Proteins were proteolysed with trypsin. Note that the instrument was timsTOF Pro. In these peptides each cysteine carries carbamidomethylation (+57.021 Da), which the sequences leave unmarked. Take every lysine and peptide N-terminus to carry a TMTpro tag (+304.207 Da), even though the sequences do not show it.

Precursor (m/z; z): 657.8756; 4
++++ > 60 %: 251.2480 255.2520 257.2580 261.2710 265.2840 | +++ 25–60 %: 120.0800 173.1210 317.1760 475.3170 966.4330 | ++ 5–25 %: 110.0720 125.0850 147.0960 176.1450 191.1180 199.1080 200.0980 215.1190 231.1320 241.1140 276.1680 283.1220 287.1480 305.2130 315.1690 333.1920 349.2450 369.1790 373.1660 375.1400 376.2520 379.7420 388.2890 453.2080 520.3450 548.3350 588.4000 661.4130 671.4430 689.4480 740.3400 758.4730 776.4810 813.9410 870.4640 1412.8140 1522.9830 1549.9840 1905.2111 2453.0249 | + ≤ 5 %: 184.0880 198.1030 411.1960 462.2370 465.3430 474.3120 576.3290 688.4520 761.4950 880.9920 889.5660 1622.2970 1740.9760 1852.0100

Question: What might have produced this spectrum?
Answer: AVITSLLDKIPEMFADTR
Confidence: 99%
Also possible: none

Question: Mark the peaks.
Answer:
mz,ion
120.0800,Imm-F
276.1680,y2
305.2130,whole tag
376.2520,b1
462.2370,y4
475.3170,b2
588.4000,b3
671.4430,b4-H2O
689.4480,b4
740.3400,y6
758.4730,b5-H2O
776.4810,b5
813.9410,y11^2+
870.4640,y12^2+
889.5660,b6
966.4330,y8
1549.9840,b9

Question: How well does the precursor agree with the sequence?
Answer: m/z calculated: 657.8786. Resulting error: -4.6 ppm.

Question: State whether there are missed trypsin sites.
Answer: 1, namely after K9.